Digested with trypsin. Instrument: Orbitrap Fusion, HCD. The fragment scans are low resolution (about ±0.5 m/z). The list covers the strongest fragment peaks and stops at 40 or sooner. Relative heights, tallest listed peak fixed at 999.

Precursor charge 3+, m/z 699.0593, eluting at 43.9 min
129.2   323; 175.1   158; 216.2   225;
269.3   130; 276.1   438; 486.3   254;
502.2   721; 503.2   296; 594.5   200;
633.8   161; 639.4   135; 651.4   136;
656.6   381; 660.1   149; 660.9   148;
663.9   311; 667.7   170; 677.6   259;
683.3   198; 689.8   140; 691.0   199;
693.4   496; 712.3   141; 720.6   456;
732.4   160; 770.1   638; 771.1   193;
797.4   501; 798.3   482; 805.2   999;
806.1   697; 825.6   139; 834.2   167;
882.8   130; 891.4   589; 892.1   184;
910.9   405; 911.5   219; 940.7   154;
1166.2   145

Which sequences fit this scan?
- AGSVNKVILVGNLGRDPETR [near certain]

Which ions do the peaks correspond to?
[(129.2, "b2"), (175.1, "y1"), (216.2, "b3"), (276.1, "y2"), (502.2, "y4"), (503.2, "y4 iso1"), (594.5, "y16+++"), (633.8, "b13++"), (639.4, "b7-NH3"), (656.6, "y18+++ or b7"), (663.9, "y12++"), (693.4, "prec-H2O+++"), (720.6, "y13++"), (770.1, "y14++"), (797.4, "b16++"), (834.2, "y15++"), (882.8, "b9 or y16-NH3++"), (891.4, "y16++"), (910.9, "b18++"), (940.7, "y17++")]

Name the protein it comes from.
Single-stranded DNA-binding protein (ssb, A0A2N9AS97), residues 2 to 21 (shared; other genes: 1).

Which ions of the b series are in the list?
b2, b3, b13, b16 and b18.